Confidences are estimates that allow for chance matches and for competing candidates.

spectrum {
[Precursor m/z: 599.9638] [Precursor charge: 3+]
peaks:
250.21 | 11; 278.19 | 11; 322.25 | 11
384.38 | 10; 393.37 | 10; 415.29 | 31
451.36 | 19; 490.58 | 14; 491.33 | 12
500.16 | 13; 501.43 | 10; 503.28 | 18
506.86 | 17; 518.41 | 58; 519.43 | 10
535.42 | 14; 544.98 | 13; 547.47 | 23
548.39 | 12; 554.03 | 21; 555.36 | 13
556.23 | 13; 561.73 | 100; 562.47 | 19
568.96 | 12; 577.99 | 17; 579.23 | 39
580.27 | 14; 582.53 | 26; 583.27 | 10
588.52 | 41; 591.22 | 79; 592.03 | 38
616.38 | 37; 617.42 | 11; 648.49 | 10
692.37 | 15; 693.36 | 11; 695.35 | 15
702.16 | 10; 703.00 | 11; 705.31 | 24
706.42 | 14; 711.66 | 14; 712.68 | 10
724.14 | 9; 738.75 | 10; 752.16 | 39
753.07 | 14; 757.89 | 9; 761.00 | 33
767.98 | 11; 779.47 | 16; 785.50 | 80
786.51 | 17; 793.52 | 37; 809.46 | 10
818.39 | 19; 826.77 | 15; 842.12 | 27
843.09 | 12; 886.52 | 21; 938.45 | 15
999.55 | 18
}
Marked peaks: 322.25 (y2 +FR), 451.36 (y3 +E), 579.23 (y4 +Q), 692.37 (y5 +L), 779.47 (y6 +S), 547.47 (y9++ +ISN), 711.66 (y12++ +QAE), 761.00 (y13++ +V), 278.19 (b2 +NY), 705.31 (b6), 818.39 (b7 +I), 554.03 (b10++ +SNS), 738.75 (b13++ +LQE), 250.21 (a2), 580.27 (y4 13C), 706.42 (b6 13C)
Ranking:
1. NYVQAEISNSLQEFR, 99%
Modifications: none
Molecular formula: C78H120N22O27
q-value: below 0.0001
Observed mass: 1796.870 Da
Order not fixed by the main ion series: N1-Y2, Q4-E6, S8-N9, F14-R15

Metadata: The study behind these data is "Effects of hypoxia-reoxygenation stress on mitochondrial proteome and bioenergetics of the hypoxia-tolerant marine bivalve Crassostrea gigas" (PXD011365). Sample organism: Magallana gigas. Recorded for this sample: material: gill mitochondria; extract: phosphoprotein-enriched mitochondrial proteins. For digestion, trypsin was used. Expect fragment mass errors of up to 0.5 m/z.